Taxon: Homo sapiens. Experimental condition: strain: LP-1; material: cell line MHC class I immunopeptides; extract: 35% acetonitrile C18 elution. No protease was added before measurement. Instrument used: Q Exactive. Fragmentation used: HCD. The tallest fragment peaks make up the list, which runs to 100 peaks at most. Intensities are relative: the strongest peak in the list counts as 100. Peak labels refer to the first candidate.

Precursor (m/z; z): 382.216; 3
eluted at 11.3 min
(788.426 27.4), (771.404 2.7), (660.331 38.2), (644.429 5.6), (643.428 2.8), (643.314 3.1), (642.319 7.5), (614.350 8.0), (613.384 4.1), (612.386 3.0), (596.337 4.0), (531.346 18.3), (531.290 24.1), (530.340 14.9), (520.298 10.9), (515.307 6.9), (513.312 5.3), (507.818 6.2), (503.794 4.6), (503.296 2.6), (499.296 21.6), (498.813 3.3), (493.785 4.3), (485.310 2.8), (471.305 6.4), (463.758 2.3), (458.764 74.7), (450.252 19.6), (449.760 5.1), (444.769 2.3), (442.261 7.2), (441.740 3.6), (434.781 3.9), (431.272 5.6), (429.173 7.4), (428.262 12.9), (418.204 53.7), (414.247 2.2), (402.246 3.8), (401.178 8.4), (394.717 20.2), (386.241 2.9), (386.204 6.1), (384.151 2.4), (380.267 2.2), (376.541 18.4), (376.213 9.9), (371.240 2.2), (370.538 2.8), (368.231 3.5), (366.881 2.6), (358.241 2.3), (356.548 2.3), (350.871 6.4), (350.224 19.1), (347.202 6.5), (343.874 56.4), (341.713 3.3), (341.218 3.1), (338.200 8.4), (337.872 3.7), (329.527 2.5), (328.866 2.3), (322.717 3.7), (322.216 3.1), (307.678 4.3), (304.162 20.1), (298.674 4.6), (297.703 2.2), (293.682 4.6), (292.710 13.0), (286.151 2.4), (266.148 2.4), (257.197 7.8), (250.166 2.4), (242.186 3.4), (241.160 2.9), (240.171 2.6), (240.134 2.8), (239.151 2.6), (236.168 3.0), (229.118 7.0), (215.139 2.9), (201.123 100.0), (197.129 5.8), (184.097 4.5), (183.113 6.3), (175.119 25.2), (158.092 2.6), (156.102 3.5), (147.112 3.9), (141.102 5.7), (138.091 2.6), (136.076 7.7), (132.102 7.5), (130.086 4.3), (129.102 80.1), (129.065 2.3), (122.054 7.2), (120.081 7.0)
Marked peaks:
201.123 → a2
458.764 → y7²⁺
343.874 → y8³⁺
418.204 → y3
660.331 → y5
788.426 → y6
175.119 → y1
531.290 → y4
394.717 → y6²⁺
304.162 → y2
450.252 → y7-NH3²⁺
376.541 → p-NH3³⁺
376.213 → p-H2O³⁺
401.178 → y3-NH3
614.350 → b5
257.197 → int. KK
642.319 → y5-H2O
229.118 → b2
515.307 → y8²⁺
386.204 → y6-NH3²⁺
449.760 → y7-H2O²⁺
298.674 → b5-H2O²⁺
307.678 → b5²⁺
596.337 → b5-H2O
368.231 → int. KKE-H2O
242.186 → int. LK
386.241 → int. KKE
485.310 → b4
771.404 → y6-NH3
158.092 → y1-NH3
286.151 → y2-H2O
266.148 → y4²⁺
Likeliest peptide: DLKKEINER
Confidence in the match: 0.99
PTMs: none
Theoretical neutral mass: 1143.6248 Da
Protein's organism: Homo sapiens
Precursor neutral mass: 1143.626 Da
Order not fixed by the main ion series: none
Further peaks fit a co-eluting peptide: RTLGAIVRQK (3+), giving y1 147.112, b3 371.240, b4 428.262, y3 431.272, b5 499.296, y4 530.340, b6 612.386, y5 643.428